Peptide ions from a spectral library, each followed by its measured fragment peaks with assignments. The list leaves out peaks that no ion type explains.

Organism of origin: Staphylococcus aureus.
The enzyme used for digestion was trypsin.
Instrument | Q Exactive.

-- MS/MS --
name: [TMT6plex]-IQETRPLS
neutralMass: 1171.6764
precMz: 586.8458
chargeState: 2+
m/z | intensità | assegnazione
--- | --- | ---
112.087 | 19 | Imm-R-NH3
183.149 | 43 | int PL-CO
211.144 | 39 | int PL
219.134 | 7 | y2
230.170 | 100 | cleaved tag
258.109 | 5 | int QE
258.156 | 9 | int TR
298.176 | 8 | y3-H2O
315.260 | 38 | a1
316.187 | 35 | y3
343.254 | 52 | b1
443.318 | 6 | a2
455.263 | 9 | y4-NH3
468.294 | 5 | int TRPL
471.313 | 58 | b2
472.288 | 6 | y4
555.327 | 5 | y5-H2O
572.361 | 27 | a3
573.336 | 85 | y5
600.356 | 99 | b3
673.409 | 6 | a4
683.399 | 5 | b4-H2O
701.404 | 21 | b4
702.380 | 15 | y6
812.423 | 6 | y7-H2O
829.509 | 24 | a5
830.437 | 48 | y7
840.478 | 90 | b5-NH3
857.505 | 74 | b5
937.531 | 15 | b6-NH3
1039.647 | 88 | a7
1067.642 | 29 | b7
Conf.: 0.99

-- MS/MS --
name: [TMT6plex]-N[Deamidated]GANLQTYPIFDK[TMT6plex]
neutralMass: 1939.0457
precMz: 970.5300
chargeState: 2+
m/z | intensità | assegnazione
--- | --- | ---
136.075 | 8 | Imm-Y
183.149 | 3 | int PI-CO
211.145 | 2 | int PI
230.170 | 80 | cleaved tag
345.197 | 100 | b1
376.275 | 72 | y1
402.219 | 4 | b2
445.261 | 5 | a3
473.258 | 8 | b3
491.303 | 12 | y2
559.302 | 3 | a4
587.297 | 19 | b4
638.371 | 21 | y3
672.387 | 9 | a5
700.382 | 13 | b5
800.445 | 5 | a6
828.440 | 17 | b6
848.507 | 46 | y5
901.494 | 4 | a7
911.477 | 9 | b7-H2O
929.488 | 12 | b7
1011.571 | 8 | y6
1064.557 | 7 | a8
1074.542 | 3 | b8-H2O
1092.551 | 12 | b8
1112.619 | 8 | y7
1223.659 | 3 | y8-NH3
1240.678 | 3 | y8
1302.686 | 3 | b10
1353.753 | 2 | y9
1564.785 | 3 | b12
1595.864 | 4 | y12
Conf.: 0.99

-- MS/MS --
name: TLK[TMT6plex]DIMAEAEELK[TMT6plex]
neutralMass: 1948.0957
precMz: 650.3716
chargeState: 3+
m/z | intensità | assegnazione
--- | --- | ---
102.055 | 12 | Imm-E
104.053 | 25 | Imm-M
173.092 | 17 | int AE-CO
201.087 | 27 | int AE
201.123 | 17 | int DI-CO
203.085 | 13 | int MA
217.137 | 8 | int IM-CO
229.118 | 8 | int DI
230.170 | 41 | cleaved tag
245.132 | 4 | int IM
259.092 | 5 | int EE
272.124 | 7 | int AEA
330.129 | 7 | int EAE
332.127 | 7 | int MAE
376.275 | 100 | y1
489.359 | 81 | y2
572.396 | 23 | b3
600.391 | 13 | y3-H2O
618.401 | 66 | y3
669.412 | 22 | b4-H2O
687.423 | 96 | b4
729.433 | 15 | y4-H2O
747.443 | 57 | y4
772.513 | 31 | a5
800.510 | 26 | b5
818.480 | 57 | y5
903.553 | 15 | a6
929.509 | 10 | y6-H2O
931.547 | 10 | b6
947.523 | 24 | y6
1002.585 | 6 | b7
1018.559 | 25 | y7
1131.626 | 9 | b8
1149.601 | 5 | y8
1202.664 | 5 | b9
Conf.: 0.99